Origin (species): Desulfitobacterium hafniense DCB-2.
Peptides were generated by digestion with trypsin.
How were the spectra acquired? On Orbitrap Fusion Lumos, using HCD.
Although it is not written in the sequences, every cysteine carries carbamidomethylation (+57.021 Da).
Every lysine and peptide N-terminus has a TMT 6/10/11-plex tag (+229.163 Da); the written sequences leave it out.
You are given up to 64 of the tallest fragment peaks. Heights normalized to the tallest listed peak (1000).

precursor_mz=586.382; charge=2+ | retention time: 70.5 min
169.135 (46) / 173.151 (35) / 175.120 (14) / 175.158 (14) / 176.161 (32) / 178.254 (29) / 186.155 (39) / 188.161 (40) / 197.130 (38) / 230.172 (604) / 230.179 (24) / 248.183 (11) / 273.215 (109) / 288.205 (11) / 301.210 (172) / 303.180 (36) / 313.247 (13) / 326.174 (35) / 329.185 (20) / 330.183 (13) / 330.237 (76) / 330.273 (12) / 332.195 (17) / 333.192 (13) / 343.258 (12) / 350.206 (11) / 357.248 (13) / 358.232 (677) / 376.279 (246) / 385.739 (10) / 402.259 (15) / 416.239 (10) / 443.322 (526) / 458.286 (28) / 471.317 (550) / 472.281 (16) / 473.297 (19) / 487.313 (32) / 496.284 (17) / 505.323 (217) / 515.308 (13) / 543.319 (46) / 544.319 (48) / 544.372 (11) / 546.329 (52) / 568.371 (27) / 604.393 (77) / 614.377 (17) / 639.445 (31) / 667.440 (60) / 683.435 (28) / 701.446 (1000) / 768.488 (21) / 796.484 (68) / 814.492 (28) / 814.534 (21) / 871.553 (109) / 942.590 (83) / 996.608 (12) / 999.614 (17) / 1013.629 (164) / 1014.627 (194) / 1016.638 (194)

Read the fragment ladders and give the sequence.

For the precursor at m/z 586.382 in charge state 2+, the neutral mass is 1170.749 Da.

The y-ion series, read from the C-terminus, with a start of 19.018 (water plus a proton):
y1 376.279: +357.261 = K(+229.16)
y2 505.323: +129.044 = E
y3 604.393: +99.070 = V
y4 701.446: +97.053 = P
y5 814.534: +113.088 = L/I
y6 871.553: +57.019 = G
Beyond the last y ion, up to the whole peptide (MH+): 300.20 = A with the terminal +229.16

We read the b series from the N-terminus, starting from a proton (1.007):
b1 301.210: +300.203 = A with the terminal +229.16
b2 358.232: +57.022 = G
b3 471.317: +113.085 = L/I
b4 568.371: +97.054 = P
b5 667.440: +99.069 = V
b6 796.484: +129.044 = E
Step from the last b ion to MH+ less water: 357.26 = K(+229.16)

Match = AGIPVEK, mass (calc.) = 1170.738 Da. The steps do not tell L from I, so the letters chosen there are not shown by the ladders.

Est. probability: 99%
Annotated peaks: 376.279 = y1; 505.323 = y2; 604.393 = y3; 701.446 = y4; 814.534 = y5; 871.553 = y6; 301.210 = b1; 358.232 = b2; 471.317 = b3; 568.371 = b4; 667.440 = b5; 796.484 = b6; 487.313 = y2-H2O; 683.435 = y4-H2O; 273.215 = a1; 330.237 = a2; 443.322 = a3; 639.445 = a5; 768.488 = a6; 169.135 = internal PV-CO; 197.130 = internal PV; 326.174 = internal PVE; 230.172 = cleaved tag